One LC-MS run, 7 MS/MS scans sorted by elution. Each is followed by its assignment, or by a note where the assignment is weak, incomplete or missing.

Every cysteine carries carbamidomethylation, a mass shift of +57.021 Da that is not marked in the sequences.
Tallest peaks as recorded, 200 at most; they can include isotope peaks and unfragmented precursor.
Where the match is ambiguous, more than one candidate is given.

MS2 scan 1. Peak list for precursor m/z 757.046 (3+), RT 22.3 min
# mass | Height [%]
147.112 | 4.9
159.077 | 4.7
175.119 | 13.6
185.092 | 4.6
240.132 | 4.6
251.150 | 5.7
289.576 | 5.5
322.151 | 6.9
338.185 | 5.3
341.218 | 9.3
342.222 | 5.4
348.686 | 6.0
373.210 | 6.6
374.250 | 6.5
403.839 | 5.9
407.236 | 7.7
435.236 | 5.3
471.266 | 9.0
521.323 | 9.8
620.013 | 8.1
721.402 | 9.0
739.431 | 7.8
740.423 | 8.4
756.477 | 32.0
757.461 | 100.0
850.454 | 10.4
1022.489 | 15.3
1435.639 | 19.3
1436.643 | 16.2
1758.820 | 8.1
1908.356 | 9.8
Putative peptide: SALPSHLKPSNN(deam)GDEAEFAKR (prob. 85%)
Molecular formula: C97H153N29O34
Protein: UTP--glucose-1-phosphate uridylyltransferase (MMYC01_210161, A0A175VPZ3)
Interpreted peaks: 1435.64 y13, 1436.64 y13 13C, 1022.49 y9, 175.12 y1, 850.45 y7, 521.32 y4, 721.40 y6, 322.15 internal PSH, 374.25 y3, 251.15 internal HL, 338.19 internal SHL, 435.24 internal LPSH, 159.08 b2, 185.09 internal PS

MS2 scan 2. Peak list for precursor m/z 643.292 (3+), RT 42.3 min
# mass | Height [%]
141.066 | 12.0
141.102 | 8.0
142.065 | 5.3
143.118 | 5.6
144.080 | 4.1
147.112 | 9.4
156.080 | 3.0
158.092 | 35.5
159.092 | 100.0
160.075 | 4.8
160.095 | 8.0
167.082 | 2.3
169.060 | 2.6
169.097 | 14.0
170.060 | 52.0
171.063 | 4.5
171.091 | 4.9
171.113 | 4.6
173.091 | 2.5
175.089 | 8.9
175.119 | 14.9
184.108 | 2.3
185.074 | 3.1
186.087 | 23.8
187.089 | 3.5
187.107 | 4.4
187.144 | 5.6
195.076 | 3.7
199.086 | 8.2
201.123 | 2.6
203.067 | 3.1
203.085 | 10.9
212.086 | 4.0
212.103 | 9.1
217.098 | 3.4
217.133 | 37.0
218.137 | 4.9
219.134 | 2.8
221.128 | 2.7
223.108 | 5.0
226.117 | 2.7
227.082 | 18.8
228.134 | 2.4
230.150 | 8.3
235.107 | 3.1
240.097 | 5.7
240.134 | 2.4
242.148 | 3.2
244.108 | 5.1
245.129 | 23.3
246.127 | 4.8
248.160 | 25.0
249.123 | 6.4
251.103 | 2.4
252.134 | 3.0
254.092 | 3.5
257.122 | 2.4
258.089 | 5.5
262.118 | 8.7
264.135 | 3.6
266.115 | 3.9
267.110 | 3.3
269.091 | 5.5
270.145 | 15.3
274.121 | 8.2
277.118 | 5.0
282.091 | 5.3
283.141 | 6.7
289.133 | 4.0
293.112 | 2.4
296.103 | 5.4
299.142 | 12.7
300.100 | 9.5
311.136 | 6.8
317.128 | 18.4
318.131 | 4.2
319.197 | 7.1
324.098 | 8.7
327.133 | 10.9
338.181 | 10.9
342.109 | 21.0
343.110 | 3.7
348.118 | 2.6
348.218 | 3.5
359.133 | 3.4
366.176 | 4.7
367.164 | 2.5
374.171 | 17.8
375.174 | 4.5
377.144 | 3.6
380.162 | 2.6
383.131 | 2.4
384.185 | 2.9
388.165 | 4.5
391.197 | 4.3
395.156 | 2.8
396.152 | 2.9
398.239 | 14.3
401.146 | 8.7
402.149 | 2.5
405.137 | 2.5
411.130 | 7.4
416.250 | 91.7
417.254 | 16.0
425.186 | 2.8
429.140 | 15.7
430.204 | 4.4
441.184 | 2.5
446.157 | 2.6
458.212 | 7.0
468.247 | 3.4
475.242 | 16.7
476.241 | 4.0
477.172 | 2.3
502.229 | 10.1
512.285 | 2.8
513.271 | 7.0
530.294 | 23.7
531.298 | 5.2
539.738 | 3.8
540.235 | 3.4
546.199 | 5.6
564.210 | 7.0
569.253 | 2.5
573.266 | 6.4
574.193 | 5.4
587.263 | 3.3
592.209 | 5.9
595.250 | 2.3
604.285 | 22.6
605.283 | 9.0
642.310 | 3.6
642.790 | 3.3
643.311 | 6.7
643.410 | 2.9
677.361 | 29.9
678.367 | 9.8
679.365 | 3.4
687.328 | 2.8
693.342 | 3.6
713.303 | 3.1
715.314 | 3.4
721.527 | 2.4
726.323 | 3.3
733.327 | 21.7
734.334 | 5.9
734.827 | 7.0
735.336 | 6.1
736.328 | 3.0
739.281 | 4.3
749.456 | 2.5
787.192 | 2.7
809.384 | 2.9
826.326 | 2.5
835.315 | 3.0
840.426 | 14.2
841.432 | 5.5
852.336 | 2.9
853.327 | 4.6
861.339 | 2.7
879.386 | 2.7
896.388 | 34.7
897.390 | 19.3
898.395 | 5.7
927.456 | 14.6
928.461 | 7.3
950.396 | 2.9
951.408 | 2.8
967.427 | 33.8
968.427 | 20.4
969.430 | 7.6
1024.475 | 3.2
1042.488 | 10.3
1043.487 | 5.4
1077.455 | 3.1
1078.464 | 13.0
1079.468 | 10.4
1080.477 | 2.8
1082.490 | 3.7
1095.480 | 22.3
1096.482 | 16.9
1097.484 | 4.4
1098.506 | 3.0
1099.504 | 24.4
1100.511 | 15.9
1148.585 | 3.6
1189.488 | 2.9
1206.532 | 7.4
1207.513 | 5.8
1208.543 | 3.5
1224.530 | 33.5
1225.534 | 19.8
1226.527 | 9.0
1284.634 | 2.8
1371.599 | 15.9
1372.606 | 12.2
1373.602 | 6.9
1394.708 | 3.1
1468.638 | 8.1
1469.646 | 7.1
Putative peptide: NAMAAPFEQAYEEHYR at M+1 (prob. 90%)
Molecular formula: C85H119N23O27S
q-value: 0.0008
Protein: Arp2/3 complex 34 kDa subunit (MMYC01_206502, A0A175W4E0)
Interpreted peaks: 158.09 a2, 896.39 y6, 967.43 y7, 1224.53 y9, 186.09 b2, 604.29 y4, 1095.48 y8, 733.33 y5, 968.43 y7 13C, 1225.53 y9 13C, 897.39 y6 13C, 317.13 b3, 374.17 internal PFE, 1096.48 y8 13C, 475.24 y3, 1371.60 y10, 175.12 y1, 1078.46 y8-NH3, 1372.61 y10 13C, 338.18 y2, 1079.47 y8-NH3 13C, 502.23 internal PFEQ, 300.10 b3-NH3, 605.28 y4 13C, 1226.53 y9 13C2, 274.12 internal AMA, 1468.64 y11, 969.43 y7 13C2, 1469.65 y11 13C, 458.21 y3-NH3, 734.83 y11^2+, 1373.60 y10 13C2, 573.27 internal PFEQA, 734.33 y5 13C, 898.40 y6 13C2, 388.17 b4, 375.17 internal PFE 13C, 1097.48 y8 13C2, 318.13 b3 13C, 476.24 y3 13C, 289.13 a3, 539.74 y8-NH3^2+, 187.09 b2 13C, 715.31 y5-H2O, 540.24 y8-NH3^2+ 13C, 587.26 y4-NH3, 736.33 internal PFEQAY, 950.40 y7-NH3, 396.15 internal EEH, 1080.48 y8-NH3 13C2, 951.41 y7-NH3 13C, 169.06 b2-NH3, 367.16 y5^2+, 240.13 internal AAP

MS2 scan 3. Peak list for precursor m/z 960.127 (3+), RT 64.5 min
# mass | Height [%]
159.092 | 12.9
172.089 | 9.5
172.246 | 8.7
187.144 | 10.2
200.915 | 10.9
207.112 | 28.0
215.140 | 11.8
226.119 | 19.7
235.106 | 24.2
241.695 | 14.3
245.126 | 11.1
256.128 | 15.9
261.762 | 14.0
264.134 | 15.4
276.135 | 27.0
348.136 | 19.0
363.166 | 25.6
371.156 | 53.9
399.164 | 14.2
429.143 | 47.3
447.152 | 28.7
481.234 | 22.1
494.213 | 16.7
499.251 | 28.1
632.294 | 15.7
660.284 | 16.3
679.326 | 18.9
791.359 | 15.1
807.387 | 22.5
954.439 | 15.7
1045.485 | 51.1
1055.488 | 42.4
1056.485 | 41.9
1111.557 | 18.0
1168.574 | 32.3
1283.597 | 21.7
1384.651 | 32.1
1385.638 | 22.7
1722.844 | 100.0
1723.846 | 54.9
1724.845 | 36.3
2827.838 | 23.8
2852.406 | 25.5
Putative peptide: MSFQYPGTDKPQLTDITFQCSLGSR at M+1 (prob. 90%)
Molecular formula: C125H193N33O41S2
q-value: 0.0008
Protein: Elongation factor 3 (MMYC01_209947, A0A175VSP3)
Interpreted peaks: 1722.84 y15, 1723.85 y15 13C, 371.16 internal PGTD, 1055.49 y9, 1056.49 y9 13C, 1724.85 y15 13C2, 1168.57 y10, 1384.65 y12, 499.25 internal PGTDK, 363.17 internal SFQ, 807.39 y7, 1283.60 y11, 348.14 b3-H2O, 679.33 y6, 494.21 b4, 256.13 internal PGT, 954.44 y8, 245.13 y2-NH3

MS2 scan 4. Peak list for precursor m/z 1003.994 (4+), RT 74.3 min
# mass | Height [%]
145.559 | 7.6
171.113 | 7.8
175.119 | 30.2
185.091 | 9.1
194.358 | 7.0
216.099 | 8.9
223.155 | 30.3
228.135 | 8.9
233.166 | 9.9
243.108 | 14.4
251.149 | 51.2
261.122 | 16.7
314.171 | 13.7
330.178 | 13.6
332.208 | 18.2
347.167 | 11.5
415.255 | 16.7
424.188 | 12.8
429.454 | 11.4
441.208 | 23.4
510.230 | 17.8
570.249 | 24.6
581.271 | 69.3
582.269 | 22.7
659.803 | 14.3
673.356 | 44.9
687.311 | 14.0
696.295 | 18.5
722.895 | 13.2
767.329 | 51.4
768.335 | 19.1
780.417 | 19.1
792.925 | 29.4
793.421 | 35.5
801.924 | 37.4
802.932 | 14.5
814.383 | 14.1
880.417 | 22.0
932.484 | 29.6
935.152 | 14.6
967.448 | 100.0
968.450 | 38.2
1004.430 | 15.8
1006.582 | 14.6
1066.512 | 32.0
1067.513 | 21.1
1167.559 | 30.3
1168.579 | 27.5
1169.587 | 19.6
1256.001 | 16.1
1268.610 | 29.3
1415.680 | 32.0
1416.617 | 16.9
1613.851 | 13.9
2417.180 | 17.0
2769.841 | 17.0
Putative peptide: HLVTDTILLSHDVASPYYPTNQEFTTVSIADAYGDR at M+3 (prob. 95%)
Molecular formula: C179H269N45O60
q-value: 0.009
Protein: Dolichyl-phosphate-mannose--protein mannosyltransferase (MMYC01_202351, A0A175WEC3)
Interpreted peaks: 967.45 y9, 581.27 y5, 767.33 y7, 251.15 b2, 673.36 b12^2+, 968.45 y9 13C, 801.92 b15^2+, 793.42 b15-H2O^2+ 13C, 1066.51 y10, 1415.68 y13, 1167.56 y11, 223.16 a2, 175.12 y1, 792.93 b15-H2O^2+, 1268.61 y12, 570.25 internal PTNQE, 441.21 internal PTNQ, 880.42 y8, 1067.51 y10 13C, 780.42 b7, 768.34 y7 13C, 696.30 y6, 332.21 b3-H2O, 510.23 y4, 261.12 internal PY, 1006.58 b9, 243.11 internal NQ, 722.90 b13^2+, 424.19 internal PYY, 347.17 y3, 185.09 internal SP, 216.10 internal TN, 171.11 internal VA

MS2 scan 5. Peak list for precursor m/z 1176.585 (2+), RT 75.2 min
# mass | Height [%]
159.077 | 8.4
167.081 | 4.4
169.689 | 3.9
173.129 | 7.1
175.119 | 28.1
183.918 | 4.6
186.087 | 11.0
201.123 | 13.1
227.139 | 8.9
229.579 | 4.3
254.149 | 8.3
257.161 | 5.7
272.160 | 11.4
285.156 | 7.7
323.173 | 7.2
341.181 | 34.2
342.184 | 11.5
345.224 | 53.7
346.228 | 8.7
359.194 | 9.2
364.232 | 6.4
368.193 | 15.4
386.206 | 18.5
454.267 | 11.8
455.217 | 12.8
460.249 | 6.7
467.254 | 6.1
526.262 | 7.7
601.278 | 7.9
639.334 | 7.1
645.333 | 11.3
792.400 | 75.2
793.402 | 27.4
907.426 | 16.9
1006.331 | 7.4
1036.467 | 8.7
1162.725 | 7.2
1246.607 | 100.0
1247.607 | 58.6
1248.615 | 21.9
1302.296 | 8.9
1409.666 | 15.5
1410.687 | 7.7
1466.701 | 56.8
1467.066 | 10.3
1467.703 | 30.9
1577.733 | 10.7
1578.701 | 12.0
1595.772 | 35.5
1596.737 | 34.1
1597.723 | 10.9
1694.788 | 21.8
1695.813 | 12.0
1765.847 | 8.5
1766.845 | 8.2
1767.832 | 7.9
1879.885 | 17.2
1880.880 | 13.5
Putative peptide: SALSINAVEGYPLEDFNADAVR at M+1 (prob. 99%)
Molecular formula: C103H159N27O36
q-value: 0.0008
Protein: ATP synthase subunit delta, mitochondrial (MMYC01_207067, A0A175VXY0)
Interpreted peaks: 1246.61 y11, 792.40 y7, 1247.61 y11 13C, 1466.70 y13, 345.22 y3, 341.18 b4-H2O, 1467.70 y13 13C, 175.12 y1, 793.40 y7 13C, 1248.62 y11 13C2, 1694.79 y15, 386.21 internal SINA, 1879.89 y17, 907.43 y8, 1409.67 y12, 1880.88 y17 13C, 201.12 internal LS, 455.22 internal PLED, 1578.70 y14-NH3, 454.27 b5-H2O, 342.18 b4-H2O 13C, 272.16 b3, 645.33 y6, 186.09 internal NA, 1577.73 y14-H2O, 359.19 b4, 1036.47 y9, 346.23 y3 13C, 1765.85 y16, 159.08 b2, 254.15 b3-H2O, 1766.85 y16 13C, 285.16 internal NAV, 173.13 internal LS-CO, 460.25 y4, 257.16 y2-NH3

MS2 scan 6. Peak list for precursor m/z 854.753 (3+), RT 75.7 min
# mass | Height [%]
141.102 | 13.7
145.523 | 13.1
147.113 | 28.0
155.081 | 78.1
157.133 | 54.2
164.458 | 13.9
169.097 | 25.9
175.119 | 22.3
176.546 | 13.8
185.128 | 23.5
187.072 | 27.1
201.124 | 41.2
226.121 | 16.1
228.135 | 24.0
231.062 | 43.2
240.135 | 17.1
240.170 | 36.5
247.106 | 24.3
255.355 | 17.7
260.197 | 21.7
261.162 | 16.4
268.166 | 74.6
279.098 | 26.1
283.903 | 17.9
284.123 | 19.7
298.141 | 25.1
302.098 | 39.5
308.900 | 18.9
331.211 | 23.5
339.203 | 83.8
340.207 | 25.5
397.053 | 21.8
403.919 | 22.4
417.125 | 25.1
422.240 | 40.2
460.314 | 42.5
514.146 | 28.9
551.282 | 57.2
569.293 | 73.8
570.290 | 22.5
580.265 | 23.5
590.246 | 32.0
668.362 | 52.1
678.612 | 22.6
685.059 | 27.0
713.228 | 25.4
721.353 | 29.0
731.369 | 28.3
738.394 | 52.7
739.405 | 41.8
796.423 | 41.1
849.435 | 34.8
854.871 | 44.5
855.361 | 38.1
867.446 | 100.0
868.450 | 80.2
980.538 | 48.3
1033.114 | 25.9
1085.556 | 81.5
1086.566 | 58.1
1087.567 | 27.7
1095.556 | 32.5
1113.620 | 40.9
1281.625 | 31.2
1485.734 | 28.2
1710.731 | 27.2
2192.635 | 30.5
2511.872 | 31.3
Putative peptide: ALPGIATEVQAN(deam)DADDIEYDSLIK (prob. 60%) / ALPGIATEVQ(deam)ANDADDIEYDSLIK (prob. 25%)
Protein: Cofilin (MMYC01_201386, A0A175WC85)
Interpreted peaks for the first candidate: 867.45 y7, 339.20 b4, 868.45 y7 13C, 268.17 internal LPG, 569.29 internal PGIATE, 157.13 a2, 980.54 b10, 460.31 y4, 302.10 internal AN(deam)D, 849.44 y7-H2O, 1095.56 y9, 1281.63 b13, 147.11 y1, 340.21 b4 13C, 417.13 internal N(deam)DAD, 185.13 b2, 260.20 y2

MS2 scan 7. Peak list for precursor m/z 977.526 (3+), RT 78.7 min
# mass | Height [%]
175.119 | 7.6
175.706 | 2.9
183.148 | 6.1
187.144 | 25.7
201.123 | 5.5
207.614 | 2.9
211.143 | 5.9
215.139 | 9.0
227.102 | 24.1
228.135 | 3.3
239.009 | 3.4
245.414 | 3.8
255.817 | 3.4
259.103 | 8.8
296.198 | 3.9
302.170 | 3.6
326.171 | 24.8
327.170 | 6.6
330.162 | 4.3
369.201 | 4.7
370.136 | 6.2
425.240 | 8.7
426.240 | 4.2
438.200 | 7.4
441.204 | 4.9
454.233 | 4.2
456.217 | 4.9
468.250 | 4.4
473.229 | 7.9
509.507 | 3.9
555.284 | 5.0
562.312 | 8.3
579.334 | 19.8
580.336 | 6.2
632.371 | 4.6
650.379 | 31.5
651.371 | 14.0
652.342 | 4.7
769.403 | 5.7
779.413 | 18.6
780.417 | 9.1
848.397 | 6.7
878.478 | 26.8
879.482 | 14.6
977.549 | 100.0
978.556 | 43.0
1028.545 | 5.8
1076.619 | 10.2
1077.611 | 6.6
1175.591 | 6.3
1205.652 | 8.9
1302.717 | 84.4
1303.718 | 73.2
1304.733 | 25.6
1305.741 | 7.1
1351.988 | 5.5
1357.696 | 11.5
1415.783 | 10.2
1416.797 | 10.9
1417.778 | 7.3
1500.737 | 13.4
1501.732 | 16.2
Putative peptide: TISNGLTVELNDGTVLPEVVVEAPLGHR at M+1 (prob. 98%)
Molecular formula: C128H213N35O43
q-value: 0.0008
Protein: 2-methylcitrate dehydratase, mitochondrial (MMYC01_202071, A0A175WBA4)
Interpreted peaks: 1302.72 y12, 1303.72 y12 13C, 650.38 y6, 878.48 y8, 187.14 a2, 1304.73 y12 13C2, 326.17 internal PEV, 227.10 internal PE, 579.33 y5, 779.41 y7, 879.48 y8 13C, 1416.80 y13 13C, 1076.62 y10, 1415.78 y13, 780.42 y7 13C, 215.14 b2, 1205.65 y11, 259.10 internal SNG, 425.24 internal PEVV, 562.31 y5-NH3, 473.23 b5, 175.12 y1, 1305.74 y12 13C3, 580.34 y5 13C, 183.15 internal LP-CO, 211.14 internal LP, 1028.55 b10, 769.40 b8-NH3, 201.12 internal IS, 456.22 b5-NH3, 369.20 y3, 330.16 internal TVE, 426.24 internal PEVV 13C, 302.17 b3, 228.14 internal LN

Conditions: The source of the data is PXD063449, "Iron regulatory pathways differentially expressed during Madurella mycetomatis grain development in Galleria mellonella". In terms of species, the sample is from Madurella mycetomatis. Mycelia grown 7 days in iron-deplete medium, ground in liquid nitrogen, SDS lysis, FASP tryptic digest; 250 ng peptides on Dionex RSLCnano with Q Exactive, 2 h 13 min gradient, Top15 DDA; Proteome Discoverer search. Experimental condition: strain: MM55; material: mycelia; treatment: iron limitation; time: 7 days; medium: iron-deplete yeast nitrogen base with glucose and glutamine, pH 6.5; extract: SDS lysate, FASP tryptic digest. Digested with trypsin. Acquired on Q Exactive with HCD.